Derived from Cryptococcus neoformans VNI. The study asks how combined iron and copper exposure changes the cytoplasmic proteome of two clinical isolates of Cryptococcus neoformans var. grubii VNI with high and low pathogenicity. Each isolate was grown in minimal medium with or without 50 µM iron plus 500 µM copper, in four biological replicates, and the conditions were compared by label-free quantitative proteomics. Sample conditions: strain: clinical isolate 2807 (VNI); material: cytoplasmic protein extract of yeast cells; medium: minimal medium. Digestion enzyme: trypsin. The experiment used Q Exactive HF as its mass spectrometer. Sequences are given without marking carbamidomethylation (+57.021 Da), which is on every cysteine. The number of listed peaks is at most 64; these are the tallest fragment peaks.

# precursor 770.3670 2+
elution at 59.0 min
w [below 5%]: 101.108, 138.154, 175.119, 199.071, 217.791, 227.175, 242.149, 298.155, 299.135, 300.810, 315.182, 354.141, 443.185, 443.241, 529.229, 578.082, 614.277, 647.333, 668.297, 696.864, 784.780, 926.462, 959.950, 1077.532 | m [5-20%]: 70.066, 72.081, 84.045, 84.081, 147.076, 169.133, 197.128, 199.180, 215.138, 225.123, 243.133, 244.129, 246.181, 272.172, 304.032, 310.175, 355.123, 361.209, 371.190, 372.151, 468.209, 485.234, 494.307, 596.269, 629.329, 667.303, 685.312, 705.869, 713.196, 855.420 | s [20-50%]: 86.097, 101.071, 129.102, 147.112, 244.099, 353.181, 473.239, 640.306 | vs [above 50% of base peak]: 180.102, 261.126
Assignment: ELQDQAPEGVYYK
Certainty: 0.99
Lower-ranked matches: none in contention
PTMs: none; Calculated monoisotopic mass: 1538.7253 Da; Bond coverage: 8 of 12; Source protein: Phosphoglycerate mutase (CNAG_01518, J9VTY0); Species: Cryptococcus neoformans; Observed mass: 1538.719 Da
Peak labels: {"y1 +K": 147.112, "y2 +Y": 310.175, "y3 +Y": 473.239, "y5 +GV": 629.329, "y7 +PE": 855.420, "y8 +A": 926.462, "b2 +EL": 243.133, "b3 +Q": 371.190, "b5 +DQ": 614.277, "b6 +A": 685.312, "y1-H2O": 129.102, "y11-H2O^2": 640.306, "b2-H2O": 225.123, "b3-H2O": 353.181, "b4-H2O": 468.209, "b5-H2O": 596.269, "b6-H2O": 667.303, "a2": 215.138, "int. QDQ": 372.151, "int. QDQA": 443.185, "int. LQDQ": 485.234, "imm P": 70.066, "imm V": 72.081, "imm E-H2O": 84.045, "imm K-NH3": 84.081, "imm L/I": 86.097, "imm Q": 101.071, "imm K": 101.108}